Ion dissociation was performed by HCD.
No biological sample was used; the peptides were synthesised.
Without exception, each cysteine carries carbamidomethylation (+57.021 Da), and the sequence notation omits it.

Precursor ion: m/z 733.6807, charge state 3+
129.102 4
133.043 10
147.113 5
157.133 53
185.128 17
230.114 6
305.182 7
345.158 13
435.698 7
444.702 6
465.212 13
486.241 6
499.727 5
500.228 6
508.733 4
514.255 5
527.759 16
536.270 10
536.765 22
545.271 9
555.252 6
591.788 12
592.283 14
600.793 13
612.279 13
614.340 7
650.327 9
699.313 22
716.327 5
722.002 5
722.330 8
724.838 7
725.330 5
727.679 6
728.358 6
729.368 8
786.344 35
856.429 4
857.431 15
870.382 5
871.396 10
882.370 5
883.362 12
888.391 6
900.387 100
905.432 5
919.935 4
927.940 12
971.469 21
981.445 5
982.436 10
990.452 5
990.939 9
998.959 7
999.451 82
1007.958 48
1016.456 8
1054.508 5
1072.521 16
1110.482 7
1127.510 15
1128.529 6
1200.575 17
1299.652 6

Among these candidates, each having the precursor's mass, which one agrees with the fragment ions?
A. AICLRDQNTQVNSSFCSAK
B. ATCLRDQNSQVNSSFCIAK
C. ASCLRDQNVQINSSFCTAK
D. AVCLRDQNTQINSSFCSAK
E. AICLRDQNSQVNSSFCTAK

The peptide is AICLRDQNTQVNSSFCSAK (A). Matched b and y ions by option: 26 for A, 1 for B, 2 for C, 9 for D and 11 for E.

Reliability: 99%
Matched peaks: 900.387 = y8+, 999.451 = y9+, 157.133 = a2+, 1007.958 = y17++, 786.344 = y7+, 536.765 = b9++, 699.313 = y6+, 971.469 = b8+, 185.128 = b2+, 1200.575 = b10+, 527.759 = b9-H2O++, 1072.521 = b9+, 1127.510 = y10+, 857.431 = b7+, 592.283 = b10-NH3++, 465.212 = y4+, 600.793 = b10++, 612.279 = y5+, 345.158 = b3+, 927.940 = y16++, 883.362 = y8-NH3+, 591.788 = b10-H2O++, 982.436 = y9-NH3+, 871.396 = y15++, 133.043 = C(cam) immonium, 650.327 = b11++, 729.368 = b6+, 305.182 = y3+, 614.340 = b5+, 1110.482 = y10-NH3+, 998.959 = y17-H2O++, 230.114 = int TQ, 727.679 = precursor-H2O+++, 1299.652 = b11+, 500.228 = y9++, 486.241 = b8++, 555.252 = y10-H2O++, 1054.508 = b9-H2O+, 882.370 = y8-H2O+, 981.445 = y9-H2O+, 147.113 = y1+, 129.102 = y1-H2O+